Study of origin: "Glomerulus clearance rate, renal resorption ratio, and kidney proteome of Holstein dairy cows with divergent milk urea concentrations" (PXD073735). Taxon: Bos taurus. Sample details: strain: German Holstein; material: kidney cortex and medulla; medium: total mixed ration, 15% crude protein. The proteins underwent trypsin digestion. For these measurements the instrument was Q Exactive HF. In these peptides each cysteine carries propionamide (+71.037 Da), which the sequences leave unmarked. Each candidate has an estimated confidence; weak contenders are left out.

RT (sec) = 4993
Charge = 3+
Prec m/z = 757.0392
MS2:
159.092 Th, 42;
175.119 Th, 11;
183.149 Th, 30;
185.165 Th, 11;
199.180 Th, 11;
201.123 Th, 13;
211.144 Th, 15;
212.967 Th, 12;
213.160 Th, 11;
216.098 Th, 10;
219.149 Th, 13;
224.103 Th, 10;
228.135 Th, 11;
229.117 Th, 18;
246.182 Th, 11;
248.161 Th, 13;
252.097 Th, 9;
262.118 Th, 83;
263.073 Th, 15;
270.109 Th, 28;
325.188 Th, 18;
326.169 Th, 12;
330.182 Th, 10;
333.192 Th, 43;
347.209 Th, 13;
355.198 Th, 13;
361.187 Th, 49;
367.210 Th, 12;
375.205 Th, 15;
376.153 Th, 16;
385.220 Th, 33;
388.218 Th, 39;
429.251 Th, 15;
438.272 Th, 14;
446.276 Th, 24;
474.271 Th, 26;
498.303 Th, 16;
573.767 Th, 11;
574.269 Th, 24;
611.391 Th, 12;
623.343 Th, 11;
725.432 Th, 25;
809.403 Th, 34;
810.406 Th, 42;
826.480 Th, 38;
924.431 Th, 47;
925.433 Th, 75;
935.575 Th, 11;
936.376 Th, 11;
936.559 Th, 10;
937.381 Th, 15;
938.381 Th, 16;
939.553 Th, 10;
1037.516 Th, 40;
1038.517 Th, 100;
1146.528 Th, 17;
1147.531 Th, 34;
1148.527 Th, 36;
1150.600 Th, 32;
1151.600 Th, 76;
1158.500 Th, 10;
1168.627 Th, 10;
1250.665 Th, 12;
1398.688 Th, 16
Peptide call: DGPLN[Deamidated]M[Oxidation]ILDDGGDLTNLIHTK - 85%; else DGPLNM[Oxidation]ILDDGGDLTNLIHTK as its M+1 isotope - 10%
The 1 Da shift has two readings: isotope or deamidation.
Calculated mass: 2268.0944 Da | Precursor error: +0.6 ppm | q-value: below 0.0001 | From protein: Adenosylhomocysteinase (AHCY, Q3MHL4) | Residues: 122-142 | Species: Bos taurus
Peak identities (best match):
mz,ion
248.16,y2
252.10,b3-H2O
270.11,b3
326.17,internal PLN[Deamidated]
367.21,y3-H2O
376.15,internal LN[Deamidated]M[Oxidation]
385.22,y3
498.30,y4
611.39,y5
725.43,y6
826.48,y7
1151.60,y11-NH3
1158.50,b11
1168.63,y11
1398.69,y13